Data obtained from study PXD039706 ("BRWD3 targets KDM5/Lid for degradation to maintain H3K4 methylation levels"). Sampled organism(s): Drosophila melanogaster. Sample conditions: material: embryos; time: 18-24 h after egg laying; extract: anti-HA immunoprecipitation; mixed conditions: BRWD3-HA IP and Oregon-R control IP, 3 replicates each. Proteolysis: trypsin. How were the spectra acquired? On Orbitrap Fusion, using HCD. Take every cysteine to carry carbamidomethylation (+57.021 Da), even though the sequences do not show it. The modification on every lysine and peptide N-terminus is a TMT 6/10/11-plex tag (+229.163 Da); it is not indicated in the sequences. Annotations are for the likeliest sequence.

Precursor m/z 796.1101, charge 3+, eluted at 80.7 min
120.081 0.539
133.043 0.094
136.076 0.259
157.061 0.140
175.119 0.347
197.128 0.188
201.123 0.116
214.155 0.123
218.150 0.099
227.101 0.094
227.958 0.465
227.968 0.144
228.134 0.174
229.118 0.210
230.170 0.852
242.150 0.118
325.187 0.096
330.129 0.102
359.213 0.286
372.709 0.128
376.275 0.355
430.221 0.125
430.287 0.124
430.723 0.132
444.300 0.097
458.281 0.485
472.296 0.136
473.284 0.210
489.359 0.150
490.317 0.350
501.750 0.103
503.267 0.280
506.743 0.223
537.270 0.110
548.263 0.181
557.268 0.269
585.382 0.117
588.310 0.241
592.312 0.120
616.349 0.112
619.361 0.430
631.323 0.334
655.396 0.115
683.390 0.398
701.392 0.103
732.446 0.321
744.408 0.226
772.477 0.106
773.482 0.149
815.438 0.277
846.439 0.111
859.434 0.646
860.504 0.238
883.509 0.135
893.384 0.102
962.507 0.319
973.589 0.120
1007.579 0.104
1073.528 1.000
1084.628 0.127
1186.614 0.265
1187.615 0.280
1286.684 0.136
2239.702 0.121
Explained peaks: whole tag 230.170, internal DVD 330.129, y1 376.275, y2 490.317, b3 503.267, y3 619.361, b4 631.323, y4 732.446, b5 744.408, b6 859.434, y5 860.504, y6 973.589, b8 1073.528, y7-NH3 1084.628, b9 1186.614, b9 M+1 1187.615
Candidate: SGEQLDVDLVQLQIENK, almost certain, 99%
Chemical formula: C98[13C]8H178N24[15N]2O35 | Precursor mass error: -3.0 ppm | Matched intensity: 40% | Cleavages seen: 12 of 16 | Protein: Probable arginine--tRNA ligase, cytoplasmic (ArgRS, Q9VXN4) | Position in protein: 30-46 | Organism: Drosophila melanogaster | Order taken from the database: S1-E3, V7-D8, V10-Q11